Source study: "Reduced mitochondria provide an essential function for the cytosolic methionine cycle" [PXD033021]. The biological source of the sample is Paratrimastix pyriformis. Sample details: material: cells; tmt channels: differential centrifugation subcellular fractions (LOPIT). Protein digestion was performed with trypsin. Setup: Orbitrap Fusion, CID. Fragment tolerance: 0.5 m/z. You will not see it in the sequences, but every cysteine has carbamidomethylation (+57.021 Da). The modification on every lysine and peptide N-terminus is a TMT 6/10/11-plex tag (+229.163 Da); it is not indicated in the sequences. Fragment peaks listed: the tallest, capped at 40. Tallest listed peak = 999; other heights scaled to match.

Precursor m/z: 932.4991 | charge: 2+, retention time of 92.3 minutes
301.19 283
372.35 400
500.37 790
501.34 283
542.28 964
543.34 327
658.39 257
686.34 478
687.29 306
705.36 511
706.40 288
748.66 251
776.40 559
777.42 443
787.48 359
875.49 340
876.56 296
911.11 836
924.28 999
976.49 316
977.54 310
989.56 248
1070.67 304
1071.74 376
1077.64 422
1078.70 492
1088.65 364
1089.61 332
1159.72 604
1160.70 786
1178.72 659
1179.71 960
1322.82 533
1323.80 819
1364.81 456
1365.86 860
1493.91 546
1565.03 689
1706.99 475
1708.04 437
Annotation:
542.28  y5+
705.36  y6+
776.40  y7+
875.49  y8+
976.49  y9+
1077.64  y10+
1178.72  y11+
1364.81  y12+
301.19  b1+
372.35  b2+
500.37  b3+
686.34  b4+
787.48  b5+
989.56  b7+
1088.65  b8+
1159.72  b9+
1322.82  b10+
1070.67  b8-H2O+
658.39  a4+
501.34  b3+ iso1
543.34  y5+ iso1
706.40  y6+ iso1
Top candidate: AAQWTTTVAYPAAQR
Estimated probability: 99%
Close rivals: none in contention
Backbone bonds with an ion: 10 of 14
Protein: Uncharacterized protein (PAPYR_289, A0ABQ8UVY1)
Protein's organism: Paratrimastix pyriformis
Observed mass: 1862.984 Da